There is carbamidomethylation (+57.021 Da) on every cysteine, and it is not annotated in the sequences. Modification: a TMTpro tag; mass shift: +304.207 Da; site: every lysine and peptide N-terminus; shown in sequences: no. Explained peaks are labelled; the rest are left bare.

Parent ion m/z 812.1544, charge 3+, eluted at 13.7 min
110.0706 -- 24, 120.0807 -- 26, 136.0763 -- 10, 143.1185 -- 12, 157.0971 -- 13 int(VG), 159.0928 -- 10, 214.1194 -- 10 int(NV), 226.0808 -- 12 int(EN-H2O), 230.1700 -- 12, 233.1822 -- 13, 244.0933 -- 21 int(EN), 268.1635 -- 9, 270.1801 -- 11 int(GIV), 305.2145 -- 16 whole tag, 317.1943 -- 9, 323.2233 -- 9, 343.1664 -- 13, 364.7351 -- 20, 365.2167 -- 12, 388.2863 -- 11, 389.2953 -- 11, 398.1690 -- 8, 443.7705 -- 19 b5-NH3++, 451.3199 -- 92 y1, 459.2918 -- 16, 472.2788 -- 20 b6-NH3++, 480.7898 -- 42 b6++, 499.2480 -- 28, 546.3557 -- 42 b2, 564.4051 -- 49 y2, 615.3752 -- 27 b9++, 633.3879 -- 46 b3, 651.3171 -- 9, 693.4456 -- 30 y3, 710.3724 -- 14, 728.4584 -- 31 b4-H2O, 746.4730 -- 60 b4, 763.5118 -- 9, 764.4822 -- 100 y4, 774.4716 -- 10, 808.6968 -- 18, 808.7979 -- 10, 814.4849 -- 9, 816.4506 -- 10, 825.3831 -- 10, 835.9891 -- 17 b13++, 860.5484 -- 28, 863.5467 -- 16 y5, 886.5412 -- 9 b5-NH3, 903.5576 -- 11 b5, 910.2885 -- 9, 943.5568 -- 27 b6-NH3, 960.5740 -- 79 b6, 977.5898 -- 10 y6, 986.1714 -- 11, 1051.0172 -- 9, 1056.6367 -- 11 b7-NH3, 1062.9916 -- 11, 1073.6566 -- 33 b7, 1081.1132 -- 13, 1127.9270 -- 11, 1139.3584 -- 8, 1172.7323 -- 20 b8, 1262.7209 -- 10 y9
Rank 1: QISIR(cit)GIVGVENVAELK
Match probability: 90%
PTMs: citrullination on R5 | Chemical formula: C96[13C]14H190N24[15N]4O32 | From protein: Glycogen phosphorylase, liver form (PYGL, P06737) | Location: 13-29 | Precursor neutral mass: 2433.441 Da | Stretches of unproven order: Q1-I2, V10-E11

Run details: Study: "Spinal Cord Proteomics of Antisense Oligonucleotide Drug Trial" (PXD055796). The sample was sourced from Homo sapiens. The sample: run type: fraction series; material: spinal cord tissue; extract: high-pH reversed-phase peptide fraction; fraction: 06. Digested with trypsin. Tandem mass spectra were obtained on Orbitrap Astral by means of HCD fragmentation.